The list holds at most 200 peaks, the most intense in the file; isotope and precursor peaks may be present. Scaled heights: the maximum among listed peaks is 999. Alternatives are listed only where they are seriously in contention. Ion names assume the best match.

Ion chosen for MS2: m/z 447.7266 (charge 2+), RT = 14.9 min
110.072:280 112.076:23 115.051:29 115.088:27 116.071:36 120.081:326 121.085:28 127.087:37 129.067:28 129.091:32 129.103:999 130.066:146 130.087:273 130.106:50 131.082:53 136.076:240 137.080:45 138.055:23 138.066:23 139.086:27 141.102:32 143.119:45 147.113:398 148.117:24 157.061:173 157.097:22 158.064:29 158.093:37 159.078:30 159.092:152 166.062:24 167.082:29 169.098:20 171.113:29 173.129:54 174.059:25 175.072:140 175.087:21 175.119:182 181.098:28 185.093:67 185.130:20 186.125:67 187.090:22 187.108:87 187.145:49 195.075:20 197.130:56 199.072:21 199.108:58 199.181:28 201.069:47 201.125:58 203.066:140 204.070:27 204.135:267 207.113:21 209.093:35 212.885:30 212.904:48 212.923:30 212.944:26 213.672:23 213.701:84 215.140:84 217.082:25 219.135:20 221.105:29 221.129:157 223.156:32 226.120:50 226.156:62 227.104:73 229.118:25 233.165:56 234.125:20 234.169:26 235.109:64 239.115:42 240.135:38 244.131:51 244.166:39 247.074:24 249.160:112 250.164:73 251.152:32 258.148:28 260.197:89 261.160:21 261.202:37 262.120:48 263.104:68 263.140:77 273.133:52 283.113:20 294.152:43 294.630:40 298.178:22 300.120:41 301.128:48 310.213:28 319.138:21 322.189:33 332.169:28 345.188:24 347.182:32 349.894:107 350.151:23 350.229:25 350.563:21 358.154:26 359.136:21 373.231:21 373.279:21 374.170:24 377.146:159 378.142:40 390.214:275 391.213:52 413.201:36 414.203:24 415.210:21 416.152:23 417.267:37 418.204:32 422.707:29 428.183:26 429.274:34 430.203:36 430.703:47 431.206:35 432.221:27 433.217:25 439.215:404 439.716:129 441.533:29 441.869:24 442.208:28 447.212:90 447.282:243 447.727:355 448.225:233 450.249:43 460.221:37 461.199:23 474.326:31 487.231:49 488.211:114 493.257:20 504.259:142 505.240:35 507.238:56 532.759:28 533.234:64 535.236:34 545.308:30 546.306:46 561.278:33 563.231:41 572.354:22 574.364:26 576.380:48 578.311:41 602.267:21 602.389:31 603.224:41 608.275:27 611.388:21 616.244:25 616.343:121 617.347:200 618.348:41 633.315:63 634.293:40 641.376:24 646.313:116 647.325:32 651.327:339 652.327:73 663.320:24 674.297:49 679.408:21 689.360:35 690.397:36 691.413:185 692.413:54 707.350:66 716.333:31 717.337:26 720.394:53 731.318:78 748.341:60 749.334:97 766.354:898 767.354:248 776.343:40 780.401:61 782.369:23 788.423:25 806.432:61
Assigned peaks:
y1 +K 147.11
y2 +G 204.14
y3 +W 390.21
y4 +N 504.26
y5 +F 651.33
y6 +D 766.35
b2 +KD 244.13
b4 +FN 505.24
b6 +WG 748.34
y1-H2O 129.10
y1-NH3 130.09
y2-H2O 186.13
y2-NH3 187.11
y5-NH3 634.29
y6-NH3 749.33
b2-H2O 226.12
b2-NH3 227.10
b3-NH3 374.17
b4-H2O 487.23
b4-NH3 488.21
b5-NH3 674.30
b6-NH3 731.32
precursor-NH3++ 439.22
precursor++ 447.73
NWG internal 358.15
DFN internal 377.15
F immonium 120.08
W immonium 159.09
F immonium 13C 121.09
y1-H2O 13C 130.11
y1 13C 148.12
precursor-NH3++ 13C 439.72
precursor++ 13C 448.23
y5 13C 652.33
y6 13C 767.35
Match: KDFNWGK
Posterior probability: 99%
PTMs: none | Formula: C42H59N11O11 | Monoisotopic mass: 893.4396 Da | Mass error: -1.0 ppm | Intensity explained: 46% | Organism: Danio rerio | Precursor neutral mass: 893.439 Da | Order not fixed by the main ion series: none

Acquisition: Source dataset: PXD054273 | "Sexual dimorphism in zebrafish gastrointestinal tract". In terms of species, the sample is from Danio rerio. Recorded for this sample: material: gastrointestinal tract. Cleavage enzyme: trypsin. Instrument: Q Exactive HF, HCD.